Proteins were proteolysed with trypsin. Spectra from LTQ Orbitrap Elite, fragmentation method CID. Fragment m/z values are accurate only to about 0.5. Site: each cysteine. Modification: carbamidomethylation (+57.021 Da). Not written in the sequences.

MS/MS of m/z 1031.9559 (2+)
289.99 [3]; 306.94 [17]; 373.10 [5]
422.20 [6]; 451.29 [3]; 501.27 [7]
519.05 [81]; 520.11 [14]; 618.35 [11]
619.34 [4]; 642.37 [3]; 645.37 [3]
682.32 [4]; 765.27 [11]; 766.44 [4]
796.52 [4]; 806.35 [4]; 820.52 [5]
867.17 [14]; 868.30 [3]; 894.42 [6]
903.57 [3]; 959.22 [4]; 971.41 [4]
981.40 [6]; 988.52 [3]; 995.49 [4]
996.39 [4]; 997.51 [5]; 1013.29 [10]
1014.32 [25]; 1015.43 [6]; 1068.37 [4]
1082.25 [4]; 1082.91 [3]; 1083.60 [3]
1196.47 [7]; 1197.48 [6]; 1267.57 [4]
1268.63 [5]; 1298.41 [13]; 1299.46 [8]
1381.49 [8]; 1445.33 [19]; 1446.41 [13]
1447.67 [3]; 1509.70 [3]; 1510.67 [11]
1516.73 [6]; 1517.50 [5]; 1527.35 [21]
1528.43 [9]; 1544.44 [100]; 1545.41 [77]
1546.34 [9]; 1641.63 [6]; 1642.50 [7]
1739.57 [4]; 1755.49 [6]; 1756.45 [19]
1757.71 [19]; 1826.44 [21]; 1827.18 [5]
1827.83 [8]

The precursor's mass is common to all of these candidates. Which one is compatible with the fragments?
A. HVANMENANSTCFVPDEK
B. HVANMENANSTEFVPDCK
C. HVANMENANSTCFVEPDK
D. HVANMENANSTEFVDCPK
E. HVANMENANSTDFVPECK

The answer is B.

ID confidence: confident
Matched peaks: {"306.94": "y2", "519.05": "y4", "520.11": "y4 M+1", "618.35": "y5", "619.34": "y5 M+1", "765.27": "y6", "766.44": "y6 M+1", "867.17": "b8", "868.30": "b8 M+1", "894.42": "y7", "981.40": "b9", "995.49": "y8", "1068.37": "b10", "1082.25": "y9", "1196.47": "y10", "1197.48": "y10 M+1", "1267.57": "y11", "1298.41": "b12", "1299.46": "b12 M+1", "1381.49": "y12", "1445.33": "b13", "1446.41": "b13 M+1", "1510.67": "y13", "1527.35": "b14-NH3", "1528.43": "b14-NH3 M+1", "1544.44": "b14", "1545.41": "b14 M+1", "1739.57": "b16-NH3", "1755.49": "y15", "1756.45": "b16", "1826.44": "y16"}